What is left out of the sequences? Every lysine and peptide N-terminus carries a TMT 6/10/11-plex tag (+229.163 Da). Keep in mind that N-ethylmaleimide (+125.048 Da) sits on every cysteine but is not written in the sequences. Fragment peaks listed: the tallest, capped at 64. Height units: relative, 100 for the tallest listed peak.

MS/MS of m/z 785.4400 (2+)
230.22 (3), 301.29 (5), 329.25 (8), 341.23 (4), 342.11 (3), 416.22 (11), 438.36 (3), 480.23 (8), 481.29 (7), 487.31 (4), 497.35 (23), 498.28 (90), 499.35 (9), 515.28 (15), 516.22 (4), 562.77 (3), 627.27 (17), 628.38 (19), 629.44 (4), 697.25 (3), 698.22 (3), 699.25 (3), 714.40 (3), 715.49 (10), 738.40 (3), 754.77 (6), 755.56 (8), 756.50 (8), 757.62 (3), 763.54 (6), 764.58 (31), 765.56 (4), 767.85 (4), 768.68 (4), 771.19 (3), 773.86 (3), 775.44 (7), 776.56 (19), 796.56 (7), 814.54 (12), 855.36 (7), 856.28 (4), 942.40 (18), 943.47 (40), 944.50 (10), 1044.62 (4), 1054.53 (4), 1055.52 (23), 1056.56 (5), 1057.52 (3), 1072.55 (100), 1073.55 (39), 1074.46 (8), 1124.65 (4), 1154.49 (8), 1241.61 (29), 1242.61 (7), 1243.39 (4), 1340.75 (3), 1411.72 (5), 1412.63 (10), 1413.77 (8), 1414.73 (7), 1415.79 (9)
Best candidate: VSVISVEEPPQ[Deamidated]R (0.95)
Error: +2.7 ppm | Backbone bonds with an ion: 8 of 11 | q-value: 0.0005 | Protein match: Electron transfer flavoprotein subunit beta (Etfb, Q9DCW4) | Protein positions: 222-233 | Species: Mus musculus | Residues whose order the peaks leave open: P9-R12
Marked peaks: b8 (1072.55), y4 (498.28), b7 (943.47), b8 iso1 (1073.55), y11 (1241.61), y9 (1055.52), b3-H2O (497.35), precursor-H2O²⁺ (776.56), b4 (628.38), y8 (942.40), y5 (627.27), b3 (515.28), b6 (814.54), b2 (416.22), b5 (715.49), b7 iso1 (944.50), y4 iso1 (499.35), y6 (756.50), b1 (329.25), y10 (1154.49), y4-H2O (480.23), y7 (855.36), b6-H2O (796.56), y11 iso1 (1242.61), y9 iso1 (1056.56), a1 (301.29), b8-H2O (1054.53), b3 iso1 (516.22), y7 iso1 (856.28), a8 (1044.62), a3 (487.31), b4 iso1 (629.44), y6-H2O (738.40), y6 iso1 (757.62)

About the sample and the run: The biological source of the sample is Mus musculus. The proteins underwent trypsin digestion. Acquisition details: instrument LTQ Orbitrap Velos, fragmentation CID. Fragment masses are of low resolution, good to about 0.5 m/z.